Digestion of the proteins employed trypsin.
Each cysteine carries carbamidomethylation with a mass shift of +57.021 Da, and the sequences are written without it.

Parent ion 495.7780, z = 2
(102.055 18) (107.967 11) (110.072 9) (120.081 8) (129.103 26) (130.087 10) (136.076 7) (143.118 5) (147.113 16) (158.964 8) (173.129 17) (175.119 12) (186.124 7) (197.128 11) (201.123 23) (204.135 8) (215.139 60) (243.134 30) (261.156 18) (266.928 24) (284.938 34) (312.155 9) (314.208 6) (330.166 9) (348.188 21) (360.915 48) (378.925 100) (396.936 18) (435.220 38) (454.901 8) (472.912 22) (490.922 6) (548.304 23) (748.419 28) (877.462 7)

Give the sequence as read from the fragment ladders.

Precursor (2+) at m/z 495.7780: neutral mass 989.541 Da.

y series from the C-terminal end, starting value H2O + H+ (19.018):
y1 147.113: +128.095 = K
y2 204.135: +57.022 = G
y3 261.156: +57.021 = G
y4 348.188: +87.032 = S
y5 435.220: +87.032 = S
y6 548.304: +113.084 = L/I
y8 748.419: +200.115 = a gap that fits L/I + S, or T + V (order open)
y9 877.462: +129.043 = a gap consistent with E
From the final y ion to the whole peptide (MH+): 113.09 = L/I

b series, read from the N-terminus, starting from a proton (1.007):
b2 243.134: +242.127 = a gap that fits E + L/I, or K + N (order open)
b3 330.166: +87.032 = S

b 330.166 plus y 548.304 differs from the neutral mass plus two protons by 113.09 = L/I

These steps get as far as L[129.043]SLLSSGGK, leaving the gaps open. Read L as L or I.

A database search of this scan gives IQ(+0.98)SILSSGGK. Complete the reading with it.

Gap 129.043 -> Q(+0.98) (129.043)
Whole peptide: calculated 989.539 Da, measured 989.541.

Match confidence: 99%
Peaks accounted for: y1-H2O at 129.103, y1-NH3 at 130.087, y1 at 147.113, y2-H2O at 186.124, y2 at 204.135, a2 at 215.139, b2 at 243.134, y3 at 261.156, b3-H2O at 312.155, int(SIL) at 314.208, b3 at 330.166, y4 at 348.188, y5 at 435.220, y6 at 548.304, y8 at 748.419, y9 at 877.462